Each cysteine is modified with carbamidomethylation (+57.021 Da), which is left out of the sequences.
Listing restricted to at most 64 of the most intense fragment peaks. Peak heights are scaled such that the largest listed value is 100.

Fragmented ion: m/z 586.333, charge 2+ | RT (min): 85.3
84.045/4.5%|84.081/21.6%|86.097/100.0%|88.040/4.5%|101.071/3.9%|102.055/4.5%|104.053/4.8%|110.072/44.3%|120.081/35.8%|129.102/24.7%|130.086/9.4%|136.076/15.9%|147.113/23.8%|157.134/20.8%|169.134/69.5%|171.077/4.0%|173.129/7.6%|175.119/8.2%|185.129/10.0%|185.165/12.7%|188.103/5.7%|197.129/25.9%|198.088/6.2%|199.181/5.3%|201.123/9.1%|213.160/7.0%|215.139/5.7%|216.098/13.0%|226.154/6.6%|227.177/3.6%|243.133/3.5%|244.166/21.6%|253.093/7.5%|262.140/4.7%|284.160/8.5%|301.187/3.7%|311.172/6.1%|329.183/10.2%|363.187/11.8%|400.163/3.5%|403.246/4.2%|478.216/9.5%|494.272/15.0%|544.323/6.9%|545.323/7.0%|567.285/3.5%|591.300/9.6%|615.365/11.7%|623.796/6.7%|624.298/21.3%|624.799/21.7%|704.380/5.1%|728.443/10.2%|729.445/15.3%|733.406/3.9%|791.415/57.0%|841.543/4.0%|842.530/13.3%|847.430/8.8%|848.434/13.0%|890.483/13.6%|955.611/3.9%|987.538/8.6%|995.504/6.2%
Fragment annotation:
147.113,y1
262.140,y2
363.187,y3
478.216,y4
591.300,y5
704.380,y6
791.415,y7
890.483,y8
987.538,y9
494.272,y9++
185.129,b2
129.102,y1-H2O
130.086,y1-NH3
157.134,a2
284.160,int PVS
84.081,imm K-NH3
86.097,imm L/I
88.040,imm D
Proposed peptides:
  LAPVSLLDTDK (0.99)
Molecular formula: C52H90N12O18
Bonds covered: 9 of 10
Protein: Protein AATF (Aatf, Q9JKX4)
Residues whose order the peaks leave open: L1-A2

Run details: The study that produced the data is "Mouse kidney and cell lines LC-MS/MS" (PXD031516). The origin of the sample is Mus musculus. The sample: genotype: wild type. Digestion was done with trypsin. These are HCD spectra.